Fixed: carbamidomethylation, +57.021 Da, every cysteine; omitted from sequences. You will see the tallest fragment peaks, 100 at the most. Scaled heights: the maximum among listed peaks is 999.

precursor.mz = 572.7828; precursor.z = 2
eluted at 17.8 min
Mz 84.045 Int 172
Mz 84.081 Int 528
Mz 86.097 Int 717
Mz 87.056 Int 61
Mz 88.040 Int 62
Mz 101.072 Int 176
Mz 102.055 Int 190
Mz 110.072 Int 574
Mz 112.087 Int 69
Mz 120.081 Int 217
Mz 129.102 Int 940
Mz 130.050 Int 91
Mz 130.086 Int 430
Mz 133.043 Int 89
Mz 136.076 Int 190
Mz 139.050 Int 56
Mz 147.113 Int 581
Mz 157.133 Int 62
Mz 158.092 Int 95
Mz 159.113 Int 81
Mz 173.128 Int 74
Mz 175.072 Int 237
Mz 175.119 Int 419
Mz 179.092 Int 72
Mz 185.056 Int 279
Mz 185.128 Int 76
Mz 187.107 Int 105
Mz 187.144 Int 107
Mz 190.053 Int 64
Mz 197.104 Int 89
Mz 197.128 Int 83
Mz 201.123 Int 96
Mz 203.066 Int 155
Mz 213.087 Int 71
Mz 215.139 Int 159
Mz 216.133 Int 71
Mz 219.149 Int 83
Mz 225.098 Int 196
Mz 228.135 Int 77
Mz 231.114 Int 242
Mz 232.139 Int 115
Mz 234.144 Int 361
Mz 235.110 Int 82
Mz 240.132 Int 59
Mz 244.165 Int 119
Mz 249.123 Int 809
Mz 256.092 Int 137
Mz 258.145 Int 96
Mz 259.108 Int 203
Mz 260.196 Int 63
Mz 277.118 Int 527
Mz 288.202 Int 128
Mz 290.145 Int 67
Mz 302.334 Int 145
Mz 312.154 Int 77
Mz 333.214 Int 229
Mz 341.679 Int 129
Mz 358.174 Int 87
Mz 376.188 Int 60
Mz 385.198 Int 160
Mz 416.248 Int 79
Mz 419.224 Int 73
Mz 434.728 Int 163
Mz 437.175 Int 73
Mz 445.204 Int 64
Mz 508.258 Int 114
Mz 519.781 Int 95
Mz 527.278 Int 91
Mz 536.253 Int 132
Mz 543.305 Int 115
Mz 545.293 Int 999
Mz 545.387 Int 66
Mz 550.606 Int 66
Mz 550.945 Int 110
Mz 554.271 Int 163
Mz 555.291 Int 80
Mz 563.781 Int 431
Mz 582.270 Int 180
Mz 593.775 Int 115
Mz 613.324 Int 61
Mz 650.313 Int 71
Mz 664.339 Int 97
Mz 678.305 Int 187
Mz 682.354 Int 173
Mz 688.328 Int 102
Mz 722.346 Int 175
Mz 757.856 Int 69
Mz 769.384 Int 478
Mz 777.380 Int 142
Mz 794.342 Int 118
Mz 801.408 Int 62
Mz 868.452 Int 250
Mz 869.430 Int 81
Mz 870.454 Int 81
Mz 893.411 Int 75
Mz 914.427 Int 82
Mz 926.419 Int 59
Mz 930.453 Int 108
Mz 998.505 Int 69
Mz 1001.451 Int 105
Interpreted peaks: 84.045 is imm(E-H2O), 84.081 is imm(K-NH3), 88.040 is imm(D), 102.055 is a1, 110.072 is imm(H), 120.081 is imm(F), 129.102 is y1-H2O, 130.086 is y1-NH3, 147.113 is y1, 159.113 is internal VS-CO, 187.107 is internal VS, 197.104 is internal SH-CO, 213.087 is internal PD, 216.133 is y2-H2O, 225.098 is internal SH, 234.144 is y2, 249.123 is a2, 259.108 is b2-H2O, 277.118 is b2, 312.154 is internal PDV, 333.214 is y3, 341.679 is y6 2+, 358.174 is b3-H2O, 376.188 is b3, 385.198 is y7 2+, 434.728 is y8 2+, 437.175 is internal SHPD, 445.204 is b4-H2O, 508.258 is y9 2+, 527.278 is y5-H2O, 545.293 is y5, 563.781 is precursor-H2O 2+, 582.270 is b5-H2O, 664.339 is y6-H2O, 682.354 is y6, 769.384 is y7, 794.342 is b7-H2O, 868.452 is y8, 893.411 is b8-H2O, 998.505 is y9-NH3
Proposed peptide: EFVSHPDVSK
Match probability: 0.99
Bonds covered: 8 of 9
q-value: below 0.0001
Observed mass: 1143.551 Da

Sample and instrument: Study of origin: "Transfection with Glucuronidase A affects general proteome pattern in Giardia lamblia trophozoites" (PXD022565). Sample origin: Giardia duodenalis assemblage B. The sample: strain: WBC6; material: trophozoites; genotype: wild type (untransfected); medium: modified TYI-S-33. The protein sample was treated with trypsin for digestion. Peptides were fragmented with HCD and the spectra were recorded on Q Exactive HF.